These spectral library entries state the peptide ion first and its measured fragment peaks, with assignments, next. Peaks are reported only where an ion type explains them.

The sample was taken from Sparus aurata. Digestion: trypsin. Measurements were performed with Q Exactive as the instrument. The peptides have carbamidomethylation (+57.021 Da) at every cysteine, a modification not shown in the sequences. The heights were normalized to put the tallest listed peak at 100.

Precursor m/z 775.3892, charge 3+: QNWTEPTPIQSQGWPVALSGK
m/z=204.1332, RelativeIntensity=19, annotation=y_2
m/z=243.1072, RelativeIntensity=23, annotation=b_2
m/z=268.1645, RelativeIntensity=16, annotation=internal PVA
m/z=291.1644, RelativeIntensity=39, annotation=y_3
m/z=339.2007, RelativeIntensity=28, annotation=internal PIQ
m/z=404.2474, RelativeIntensity=23, annotation=y_4
m/z=429.1859, RelativeIntensity=16, annotation=b_3
m/z=475.2849, RelativeIntensity=30, annotation=y_5
m/z=513.2068, RelativeIntensity=11, annotation=b_4-NH3
m/z=641.2628, RelativeIntensity=23, annotation=b_5-H2O
m/z=659.2746, RelativeIntensity=19, annotation=b_5
m/z=671.4047, RelativeIntensity=100, annotation=y_7
m/z=839.3629, RelativeIntensity=15, annotation=b_7-H2O
m/z=840.3594, RelativeIntensity=16, annotation=b_7-H2O M+1
m/z=857.3734, RelativeIntensity=16, annotation=b_7
m/z=857.4863, RelativeIntensity=18, annotation=y_8
m/z=914.5041, RelativeIntensity=43, annotation=y_9
m/z=1129.5944, RelativeIntensity=24, annotation=y_11
m/z=1257.6461, RelativeIntensity=11, annotation=y_12
Assignment confidence: 0.90

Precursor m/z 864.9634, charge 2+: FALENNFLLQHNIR
m/z=120.0801, RelativeIntensity=100, annotation=F immonium
m/z=175.1177, RelativeIntensity=41, annotation=y_1
m/z=185.1273, RelativeIntensity=12, annotation=internal AL
m/z=191.1166, RelativeIntensity=27, annotation=a_2
m/z=215.1372, RelativeIntensity=19, annotation=internal LE-CO
m/z=219.1112, RelativeIntensity=68, annotation=b_2
m/z=243.1321, RelativeIntensity=21, annotation=internal LE
m/z=244.0911, RelativeIntensity=19, annotation=internal EN
m/z=288.2011, RelativeIntensity=15, annotation=y_2
m/z=332.1947, RelativeIntensity=13, annotation=b_3
m/z=357.1735, RelativeIntensity=12, annotation=internal LEN
m/z=402.2435, RelativeIntensity=20, annotation=y_3
m/z=539.3012, RelativeIntensity=39, annotation=y_4
m/z=667.3588, RelativeIntensity=46, annotation=y_5
m/z=780.4395, RelativeIntensity=60, annotation=y_6
m/z=893.5248, RelativeIntensity=64, annotation=y_7
m/z=1040.5887, RelativeIntensity=33, annotation=y_8
m/z=1154.6346, RelativeIntensity=35, annotation=y_9
m/z=1268.6782, RelativeIntensity=37, annotation=y_10
m/z=1397.7207, RelativeIntensity=32, annotation=y_11
Assignment confidence: 0.99